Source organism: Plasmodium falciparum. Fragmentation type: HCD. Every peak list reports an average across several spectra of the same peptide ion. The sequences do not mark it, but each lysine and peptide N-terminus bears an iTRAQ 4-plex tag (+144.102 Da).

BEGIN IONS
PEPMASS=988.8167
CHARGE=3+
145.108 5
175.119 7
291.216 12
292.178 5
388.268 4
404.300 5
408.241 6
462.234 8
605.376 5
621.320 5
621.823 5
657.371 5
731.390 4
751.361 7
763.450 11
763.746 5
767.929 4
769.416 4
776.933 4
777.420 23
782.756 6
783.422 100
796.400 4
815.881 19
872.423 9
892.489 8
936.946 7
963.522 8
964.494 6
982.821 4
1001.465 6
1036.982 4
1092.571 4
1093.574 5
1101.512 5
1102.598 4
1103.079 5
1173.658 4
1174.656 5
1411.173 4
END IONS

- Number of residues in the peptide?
  Its length is 22 residues.

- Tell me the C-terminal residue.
  K, that is, lysine.

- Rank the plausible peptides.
  TTDNTYKEMEELEEAEGTSNLK [confident]

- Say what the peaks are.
  y1 291.216, y2 404.300, y4 605.376, y6 763.450, y7 892.489, y8 963.522, y9 1092.571, b3 462.234, b8 2+ 621.320, b10 2+ 751.361, b11 2+ 815.881, b12 2+ 872.423, b13 2+ 936.946, b14 2+ 1001.465, b15 2+ 1036.982, b16 2+ 1101.512, precursor-H2O 3+ 982.821, intact tag 145.108, b8 2+ iso1 621.823, y9 iso1 1093.574

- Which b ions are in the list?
  b3, b8, b10, b11, b12, b13, b14, b15 and b16.

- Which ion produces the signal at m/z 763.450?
  m/z 763.450, ion y6, the last 6 residues (GTSNLK), charge 1+.

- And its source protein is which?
  High molecular weight rhoptry protein 3 (RhopH3, Q8I395), residues 824 to 845.

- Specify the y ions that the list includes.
  y1, y2, y4, y6, y7, y8 and y9.